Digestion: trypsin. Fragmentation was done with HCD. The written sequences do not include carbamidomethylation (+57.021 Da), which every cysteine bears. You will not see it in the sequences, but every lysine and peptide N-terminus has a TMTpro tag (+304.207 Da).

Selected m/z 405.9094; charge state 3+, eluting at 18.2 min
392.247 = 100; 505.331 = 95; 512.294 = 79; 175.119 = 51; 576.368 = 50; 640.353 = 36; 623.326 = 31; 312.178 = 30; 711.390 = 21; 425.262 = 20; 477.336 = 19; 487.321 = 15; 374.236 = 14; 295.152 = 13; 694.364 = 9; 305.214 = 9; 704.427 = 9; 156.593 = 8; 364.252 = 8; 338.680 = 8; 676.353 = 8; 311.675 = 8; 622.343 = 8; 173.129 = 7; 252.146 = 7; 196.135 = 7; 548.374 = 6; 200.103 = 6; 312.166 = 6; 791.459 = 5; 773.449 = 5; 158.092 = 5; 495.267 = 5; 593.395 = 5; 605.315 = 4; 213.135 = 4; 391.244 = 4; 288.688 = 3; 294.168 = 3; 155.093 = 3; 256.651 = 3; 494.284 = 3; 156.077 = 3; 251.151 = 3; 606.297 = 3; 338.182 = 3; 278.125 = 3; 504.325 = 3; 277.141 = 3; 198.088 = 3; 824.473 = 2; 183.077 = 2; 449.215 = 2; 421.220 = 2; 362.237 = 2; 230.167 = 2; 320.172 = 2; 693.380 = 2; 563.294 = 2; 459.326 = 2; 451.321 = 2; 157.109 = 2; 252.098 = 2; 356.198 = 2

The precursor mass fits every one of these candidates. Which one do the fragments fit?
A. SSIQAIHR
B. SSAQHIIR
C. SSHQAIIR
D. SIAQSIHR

Option D. Matches among the b and y ions: 8 for A, 3 for B, 3 for C and 16 for D.

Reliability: 0.99
Marked peaks:
175.12: y(1)
312.18: y(2)
156.59: y(2) 2+
425.26: y(3)
213.14: y(3) 2+
512.29: y(4)
256.65: y(4) 2+
640.35: y(5)
711.39: y(6)
356.20: y(6) 2+
824.47: y(7)
392.25: b(1)
505.33: b(2)
576.37: b(3)
704.43: b(4)
791.46: b(5)
157.11: y(1)-H2O
158.09: y(1)-NH3
294.17: y(2)-H2O
295.15: y(2)-NH3
494.28: y(4)-H2O
495.27: y(4)-NH3
622.34: y(5)-H2O
623.33: y(5)-NH3
311.68: y(5)-H2O 2+
312.17: y(5)-NH3 2+
693.38: y(6)-H2O
694.36: y(6)-NH3
487.32: b(2)-H2O
773.45: b(5)-H2O
364.25: a(1)
477.34: a(2)
548.37: a(3)
200.10: int AQ
251.15: int IH
320.17: int SIH-H2O
338.18: int SIH
305.21: whole tag